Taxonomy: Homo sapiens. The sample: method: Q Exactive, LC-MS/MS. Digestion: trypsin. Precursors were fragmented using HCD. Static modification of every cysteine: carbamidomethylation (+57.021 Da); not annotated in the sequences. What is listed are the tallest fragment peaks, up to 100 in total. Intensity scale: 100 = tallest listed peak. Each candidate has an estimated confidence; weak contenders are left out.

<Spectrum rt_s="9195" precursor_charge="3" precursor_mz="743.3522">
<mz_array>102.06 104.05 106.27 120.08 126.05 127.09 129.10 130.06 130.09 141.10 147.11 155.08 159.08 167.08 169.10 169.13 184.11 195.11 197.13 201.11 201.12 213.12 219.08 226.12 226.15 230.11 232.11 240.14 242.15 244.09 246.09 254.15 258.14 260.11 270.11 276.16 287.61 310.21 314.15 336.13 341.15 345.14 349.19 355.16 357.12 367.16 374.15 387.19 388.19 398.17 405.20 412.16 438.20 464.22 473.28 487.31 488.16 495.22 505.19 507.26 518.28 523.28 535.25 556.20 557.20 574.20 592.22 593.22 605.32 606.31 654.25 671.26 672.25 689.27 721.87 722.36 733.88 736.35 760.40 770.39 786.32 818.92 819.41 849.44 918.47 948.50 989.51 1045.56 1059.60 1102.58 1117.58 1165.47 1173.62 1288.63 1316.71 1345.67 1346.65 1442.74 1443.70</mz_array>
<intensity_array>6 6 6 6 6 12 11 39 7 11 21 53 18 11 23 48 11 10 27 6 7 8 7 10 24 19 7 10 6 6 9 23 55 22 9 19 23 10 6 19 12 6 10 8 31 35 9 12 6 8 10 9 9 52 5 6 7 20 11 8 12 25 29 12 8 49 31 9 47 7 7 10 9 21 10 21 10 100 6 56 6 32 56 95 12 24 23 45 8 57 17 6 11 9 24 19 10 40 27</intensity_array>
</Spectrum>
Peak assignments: y1 at 147.11; y2 at 276.16; y3 at 405.20; y4 at 518.28; y5 at 605.32; y6 at 736.35; y7 at 849.44; y8 at 948.50; y9 at 1045.56; y9^2+ at 523.28; y10 at 1102.58; y11 at 1173.62; y13 at 1345.67; y14^2+ at 721.87; y15^2+ at 770.39; y16^2+ at 818.92; b2 at 260.11; b3 at 374.15; b4 at 505.19; b5 at 592.22; b6 at 689.27; b7 at 786.32; y1-H2O at 129.10; y1-NH3 at 130.09; y2-H2O at 258.14; y3-H2O at 387.19; b3-NH3 at 357.12; b6-H2O at 671.26; b6-NH3 at 672.25; b12-H2O at 1165.47; a2 at 232.11; internal PG-CO at 127.09; internal PG at 155.08; internal PV-CO at 169.13; internal PP at 195.11; internal PV at 197.13; internal SI at 201.12; internal MS at 219.08; internal AGP at 226.12; internal GN[+0.9840]A at 244.09; internal MN at 246.09; internal GPV at 254.15; internal PGN[+0.9840] at 270.11; internal PVI at 310.21; internal PGN[+0.9840]A at 341.15; internal PPPG at 349.19; internal PPGN[+0.9840] at 367.16; internal PGN[+0.9840]AG at 398.17; internal PPGN[+0.9840]A at 438.20; internal PPPGN[+0.9840] at 464.22; internal PPGN[+0.9840]AG at 495.22; internal PPPGN[+0.9840]A at 535.25; immonium E at 102.06; immonium M at 104.05; y16^2+ iso1 at 819.41
Proposed sequence: QMNMSPPPGN[+0.9840]AGPVIMSIEEK, probability 99%
Modified residues: deamidation on N10; Formula: C94H154N24O32S3; Precursor error: +1.1 ppm; Matched intensity: 68%; Protein's organism: Homo sapiens; Order taken from the database: Q1-M2, G9-N10